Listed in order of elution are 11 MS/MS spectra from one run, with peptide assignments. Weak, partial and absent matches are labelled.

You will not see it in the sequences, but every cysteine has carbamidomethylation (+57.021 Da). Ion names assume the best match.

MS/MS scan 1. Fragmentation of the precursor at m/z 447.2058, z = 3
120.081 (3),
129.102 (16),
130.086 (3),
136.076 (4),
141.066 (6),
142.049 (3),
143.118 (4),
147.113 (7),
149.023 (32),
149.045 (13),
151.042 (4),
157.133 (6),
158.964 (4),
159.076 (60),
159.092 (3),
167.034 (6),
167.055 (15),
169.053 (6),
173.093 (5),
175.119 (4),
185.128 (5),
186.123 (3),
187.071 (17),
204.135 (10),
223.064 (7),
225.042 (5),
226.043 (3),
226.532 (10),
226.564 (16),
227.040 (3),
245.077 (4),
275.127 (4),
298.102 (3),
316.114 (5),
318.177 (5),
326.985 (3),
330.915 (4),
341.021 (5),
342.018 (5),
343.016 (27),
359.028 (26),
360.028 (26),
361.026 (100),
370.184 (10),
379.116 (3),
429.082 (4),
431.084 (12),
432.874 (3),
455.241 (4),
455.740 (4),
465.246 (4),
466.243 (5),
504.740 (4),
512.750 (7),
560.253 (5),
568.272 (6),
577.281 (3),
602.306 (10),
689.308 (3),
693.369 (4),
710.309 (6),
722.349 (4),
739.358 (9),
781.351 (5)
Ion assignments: 147.11 (y1), 204.14 (y2), 318.18 (y3), 465.25 (y4), 602.31 (y5), 739.36 (y6), 370.18 (y6 2+), 455.24 (y8 2+), 512.75 (y9 2+), 187.07 (b2), 316.11 (b3), 129.10 (y1-H2O), 130.09 (y1-NH3), 186.12 (y2-H2O), 568.27 (y10-H2O 2+), 298.10 (b3-H2O), 159.08 (a2), 120.08 (immonium F), 455.74 (y8 2+ iso1)
Candidates:
  DAEDAVHHFNGK, 99%
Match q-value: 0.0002 | Neutral mass: 1338.596 Da

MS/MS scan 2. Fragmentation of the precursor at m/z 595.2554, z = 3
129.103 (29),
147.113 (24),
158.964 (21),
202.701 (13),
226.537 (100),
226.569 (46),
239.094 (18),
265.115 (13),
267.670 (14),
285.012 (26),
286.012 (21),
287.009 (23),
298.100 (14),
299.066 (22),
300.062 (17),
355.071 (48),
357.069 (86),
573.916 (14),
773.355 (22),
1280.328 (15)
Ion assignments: 147.11 (y1), 298.10 (b2), 773.36 (b6), 129.10 (y1-H2O)
Candidates:
  HCLTNFHGM[+15.9949]SFSSDK, 60%
  anything else, 40%
Neutral mass: 1782.744 Da

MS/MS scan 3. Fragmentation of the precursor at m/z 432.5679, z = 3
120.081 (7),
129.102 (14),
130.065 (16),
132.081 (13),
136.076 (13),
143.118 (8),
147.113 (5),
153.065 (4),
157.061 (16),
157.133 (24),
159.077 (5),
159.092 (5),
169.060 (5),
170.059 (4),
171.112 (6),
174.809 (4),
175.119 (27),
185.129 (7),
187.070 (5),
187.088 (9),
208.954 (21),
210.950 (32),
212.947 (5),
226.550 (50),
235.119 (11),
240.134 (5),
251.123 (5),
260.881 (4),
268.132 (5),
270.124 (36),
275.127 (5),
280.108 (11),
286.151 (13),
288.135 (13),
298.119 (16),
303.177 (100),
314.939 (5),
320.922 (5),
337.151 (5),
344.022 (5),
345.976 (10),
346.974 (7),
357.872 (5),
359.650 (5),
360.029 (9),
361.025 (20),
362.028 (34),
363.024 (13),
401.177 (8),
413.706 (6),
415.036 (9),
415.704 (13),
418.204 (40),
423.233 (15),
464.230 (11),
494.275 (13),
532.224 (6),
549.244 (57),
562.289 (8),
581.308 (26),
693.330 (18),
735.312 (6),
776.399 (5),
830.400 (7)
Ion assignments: 175.12 (y1), 562.29 (y5), 693.33 (y6), 830.40 (y7), 415.70 (y7 2+), 464.23 (y8 2+), 185.13 (b2), 157.13 (a2)
Candidates:
  ALLAPHMAQTSR, 90%
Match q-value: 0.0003 | Neutral mass: 1294.682 Da

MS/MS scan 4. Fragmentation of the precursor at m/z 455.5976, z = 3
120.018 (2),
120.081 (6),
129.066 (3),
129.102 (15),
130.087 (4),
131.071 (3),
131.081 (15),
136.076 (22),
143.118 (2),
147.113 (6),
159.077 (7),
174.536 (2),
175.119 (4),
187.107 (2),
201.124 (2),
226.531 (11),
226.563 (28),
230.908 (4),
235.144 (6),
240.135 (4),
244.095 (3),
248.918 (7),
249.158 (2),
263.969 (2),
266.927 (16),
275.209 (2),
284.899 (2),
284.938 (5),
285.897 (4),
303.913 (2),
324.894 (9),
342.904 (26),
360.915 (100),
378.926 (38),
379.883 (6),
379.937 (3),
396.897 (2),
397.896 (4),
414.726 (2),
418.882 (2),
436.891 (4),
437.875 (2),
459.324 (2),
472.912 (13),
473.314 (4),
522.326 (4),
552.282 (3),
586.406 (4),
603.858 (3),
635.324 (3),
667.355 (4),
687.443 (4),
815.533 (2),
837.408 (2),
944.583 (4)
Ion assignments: 147.11 (y1), 275.21 (y2), 459.32 (y4), 687.44 (y6), 815.53 (y7), 944.58 (y8), 522.33 (y9 2+), 603.86 (y10 2+), 159.08 (b2), 129.10 (y1-H2O), 130.09 (y1-NH3), 131.08 (a2), 136.08 (immonium Y)
Candidates:
  SAYVEKLDALKK, 99%
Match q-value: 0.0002 | Neutral mass: 1363.771 Da

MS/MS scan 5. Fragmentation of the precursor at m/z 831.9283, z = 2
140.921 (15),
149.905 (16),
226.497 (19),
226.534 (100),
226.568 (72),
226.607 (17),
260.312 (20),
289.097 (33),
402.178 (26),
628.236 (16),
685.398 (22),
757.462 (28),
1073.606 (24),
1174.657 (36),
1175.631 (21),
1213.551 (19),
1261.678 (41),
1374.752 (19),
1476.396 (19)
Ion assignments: 757.46 (y7), 1073.61 (y11), 1174.66 (y12), 1261.68 (y13), 1374.75 (y14), 289.10 (b2), 402.18 (b3)
Candidates:
  CQLSTGSTAPALSTIR, 85%
  anything else, 15%
Neutral mass: 1661.842 Da

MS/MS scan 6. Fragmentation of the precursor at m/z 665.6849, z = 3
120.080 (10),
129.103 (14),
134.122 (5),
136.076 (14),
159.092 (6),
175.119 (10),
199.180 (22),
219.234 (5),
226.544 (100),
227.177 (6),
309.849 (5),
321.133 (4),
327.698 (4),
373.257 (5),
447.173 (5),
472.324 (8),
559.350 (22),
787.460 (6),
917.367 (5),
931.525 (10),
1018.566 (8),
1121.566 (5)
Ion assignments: 175.12 (y1), 373.26 (y3), 472.32 (y4), 559.35 (y5), 787.46 (y7), 931.53 (y9), 1018.57 (y10), 227.18 (b2), 1121.57 (b11), 199.18 (a2), 136.08 (immonium Y)
Candidates:
  LLADKTDGYSGSDISVVVR, 99%
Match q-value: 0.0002 | Neutral mass: 1994.033 Da

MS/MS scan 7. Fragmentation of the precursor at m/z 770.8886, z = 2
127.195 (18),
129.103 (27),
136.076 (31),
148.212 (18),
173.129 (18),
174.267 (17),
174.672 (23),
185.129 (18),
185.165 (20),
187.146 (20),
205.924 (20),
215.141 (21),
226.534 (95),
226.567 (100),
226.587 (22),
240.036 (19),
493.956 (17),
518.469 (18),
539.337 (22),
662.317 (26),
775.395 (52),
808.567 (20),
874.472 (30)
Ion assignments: 662.32 (y6), 775.40 (y7), 874.47 (y8), 215.14 (b2), 129.10 (y1-H2O), 187.15 (a2)
Candidates:
  ITSSFMVLTNDGQK, 90%
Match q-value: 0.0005 | Neutral mass: 1539.763 Da

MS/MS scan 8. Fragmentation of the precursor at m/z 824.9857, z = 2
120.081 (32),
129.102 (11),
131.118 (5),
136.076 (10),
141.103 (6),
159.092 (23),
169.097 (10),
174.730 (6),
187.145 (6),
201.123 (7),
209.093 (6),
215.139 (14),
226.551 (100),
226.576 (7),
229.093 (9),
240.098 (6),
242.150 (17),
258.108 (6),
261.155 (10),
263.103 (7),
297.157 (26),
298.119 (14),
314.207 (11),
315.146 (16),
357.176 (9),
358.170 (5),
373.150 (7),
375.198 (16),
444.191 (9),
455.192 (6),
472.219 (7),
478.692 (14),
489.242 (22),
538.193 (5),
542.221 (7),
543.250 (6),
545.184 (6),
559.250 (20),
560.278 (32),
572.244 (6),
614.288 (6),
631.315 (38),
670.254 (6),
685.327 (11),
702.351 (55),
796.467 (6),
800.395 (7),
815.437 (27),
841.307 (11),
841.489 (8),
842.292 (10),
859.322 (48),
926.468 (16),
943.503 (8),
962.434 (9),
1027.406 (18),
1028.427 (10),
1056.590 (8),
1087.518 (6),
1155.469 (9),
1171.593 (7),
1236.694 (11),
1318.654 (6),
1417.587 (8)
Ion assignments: 841.49 (y7), 1236.69 (y11), 215.14 (b2), 314.21 (b3), 129.10 (y1-H2O), 187.15 (a2)
Candidates:
  TLVVPAVQPLNIEQK, 90%
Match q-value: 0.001 | Neutral mass: 1647.957 Da

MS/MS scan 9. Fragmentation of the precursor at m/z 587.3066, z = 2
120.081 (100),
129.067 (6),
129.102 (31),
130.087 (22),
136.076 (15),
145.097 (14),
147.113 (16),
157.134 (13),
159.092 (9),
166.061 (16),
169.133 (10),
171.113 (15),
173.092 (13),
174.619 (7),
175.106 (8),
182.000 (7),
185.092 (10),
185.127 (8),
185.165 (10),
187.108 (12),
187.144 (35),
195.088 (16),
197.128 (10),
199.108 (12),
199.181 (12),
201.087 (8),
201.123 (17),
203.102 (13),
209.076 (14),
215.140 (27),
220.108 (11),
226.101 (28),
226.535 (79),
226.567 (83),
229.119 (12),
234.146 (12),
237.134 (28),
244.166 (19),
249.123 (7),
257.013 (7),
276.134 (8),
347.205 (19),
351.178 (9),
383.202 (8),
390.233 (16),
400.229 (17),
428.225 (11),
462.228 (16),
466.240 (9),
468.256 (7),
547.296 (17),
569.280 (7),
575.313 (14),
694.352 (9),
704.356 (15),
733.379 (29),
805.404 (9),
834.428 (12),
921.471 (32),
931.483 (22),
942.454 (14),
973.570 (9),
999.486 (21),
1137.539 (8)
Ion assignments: 400.23 (y4), 547.30 (y5), 733.38 (y6), 834.43 (y7), 931.48 (y8), 466.24 (y8 2+), 999.49 (b9), 383.20 (y4-NH3), 215.14 (a2), 120.08 (immonium F), 159.09 (immonium W)
Candidates:
  ELPTWFPGAR, 99%
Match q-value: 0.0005 | Neutral mass: 1172.599 Da

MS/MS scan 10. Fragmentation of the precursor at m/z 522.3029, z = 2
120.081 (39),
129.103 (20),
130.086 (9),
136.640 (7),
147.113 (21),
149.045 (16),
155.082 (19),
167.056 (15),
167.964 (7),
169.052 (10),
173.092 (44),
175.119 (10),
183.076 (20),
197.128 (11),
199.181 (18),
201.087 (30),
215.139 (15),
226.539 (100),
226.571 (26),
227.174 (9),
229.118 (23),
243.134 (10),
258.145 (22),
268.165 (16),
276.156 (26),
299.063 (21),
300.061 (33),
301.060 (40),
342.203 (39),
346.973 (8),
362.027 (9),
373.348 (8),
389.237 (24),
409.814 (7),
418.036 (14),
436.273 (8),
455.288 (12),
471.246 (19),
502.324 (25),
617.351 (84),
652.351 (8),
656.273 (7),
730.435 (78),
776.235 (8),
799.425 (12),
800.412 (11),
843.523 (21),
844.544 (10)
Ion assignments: 147.11 (y1), 276.16 (y2), 389.24 (y3), 502.32 (y4), 617.35 (y5), 730.44 (y6), 843.52 (y7), 201.09 (b2), 129.10 (y1-H2O), 130.09 (y1-NH3), 258.15 (y2-H2O), 183.08 (b2-H2O), 173.09 (a2), 342.20 (int. IID), 455.29 (int. IIDL), 471.25 (int. DLLE)
Candidates:
  EAIIDLLEK, 95%
  EAILDLLEK, 5%
Neutral mass: 1042.591 Da

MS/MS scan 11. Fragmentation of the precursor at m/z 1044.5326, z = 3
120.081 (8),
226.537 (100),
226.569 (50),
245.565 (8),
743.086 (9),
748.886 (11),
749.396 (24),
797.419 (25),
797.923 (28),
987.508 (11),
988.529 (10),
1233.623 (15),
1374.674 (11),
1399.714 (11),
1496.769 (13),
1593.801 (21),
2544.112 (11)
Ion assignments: 987.51 (y8), 1399.71 (y12), 1496.77 (y13), 748.89 (y13 2+), 1593.80 (y14), 797.42 (y14 2+), 1233.62 (b13), 1374.67 (b15-NH3), 120.08 (immonium F), 797.92 (y14 2+ iso1)
Candidates:
  SGSGPEAHQIVAVASFPPPTDVPDIWTLSR, 60%
  anything else, 40%
Neutral mass: 3130.576 Da

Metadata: The biological source of the sample is Fomitopsis pinicola. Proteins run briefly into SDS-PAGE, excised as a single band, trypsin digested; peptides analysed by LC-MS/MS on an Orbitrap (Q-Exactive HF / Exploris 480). The peptides result from digestion with trypsin. Spectrometer: Orbitrap Exploris 480.